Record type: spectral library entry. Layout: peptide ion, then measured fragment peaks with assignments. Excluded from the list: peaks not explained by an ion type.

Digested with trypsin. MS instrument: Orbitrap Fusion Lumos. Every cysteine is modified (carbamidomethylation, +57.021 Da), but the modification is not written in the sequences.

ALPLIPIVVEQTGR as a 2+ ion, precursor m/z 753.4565
157.1334; 2 [a2]
183.1490; 13 [int(LP-CO)]
185.1283; 2 [b2]
211.1437; 30 [int(LP)]
282.1805; 10 [b3]
310.2131; 2 [int(PIV)]
324.2273; 9 [int(LPL)]
367.2697; 4 [a4]
395.2640; 12 [b4]
461.2444; 2 [y4]
480.3513; 1 [a5]
508.3488; 2 [b5]
590.2892; 1 [y5]
689.3575; 4 [y6]
788.4240; 6 [y7]
901.4992; 3 [y8]
998.5605; 100 [y9]
1111.6440; 7 [y10]
1224.7277; 2 [y11]
1321.7715; 4 [y12]
Estimated confidence: 0.99

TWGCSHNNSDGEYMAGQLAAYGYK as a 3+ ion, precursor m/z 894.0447
101.0702; 7 [immonium Q]
104.0527; 10 [immonium M]
129.0659; 19 [int(AG)]
129.1021; 17 [y1-H2O]
130.0855; 8 [y1-NH3]
136.0755; 100 [immonium Y]
147.1127; 19 [y1]
159.0915; 27 [immonium W]
186.0875; 13 [int(GQ)]
187.0697; 7 [int(GE)]
203.0835; 8 [int(MA)]
257.1236; 9 [y4-NH3++]
260.1389; 64 [a2]
267.1151; 18 [int(YM-CO)]
288.1342; 36 [b2]
292.1278; 8 [int(AYG)]
295.1091; 7 [int(YM)]
310.1754; 17 [y2]
350.1327; 7 [int(GEY)]
367.1967; 51 [y3]
370.2078; 9 [int(AGQL)]
530.2611; 72 [y4]
601.2994; 47 [y5]
672.3350; 44 [y6]
729.2773; 10 [b6]
785.4174; 42 [y7]
843.3143; 12 [b7]
896.4545; 9 [y8-NH3]
913.4723; 7 [y8]
957.3533; 12 [b8]
970.4999; 88 [y9]
1041.5363; 87 [y10]
1044.3894; 7 [b9]
1159.4169; 21 [b10]
1172.5789; 31 [y11]
1198.4198; 12 [b11-H2O]
1216.4457; 11 [b11]
1317.4860; 20 [a12]
1327.4717; 14 [b12-H2O]
1328.4771; 15 [b12-H2O isotope]
1345.4812; 60 [b12]
1508.5311; 10 [b13]
Estimated confidence: 0.99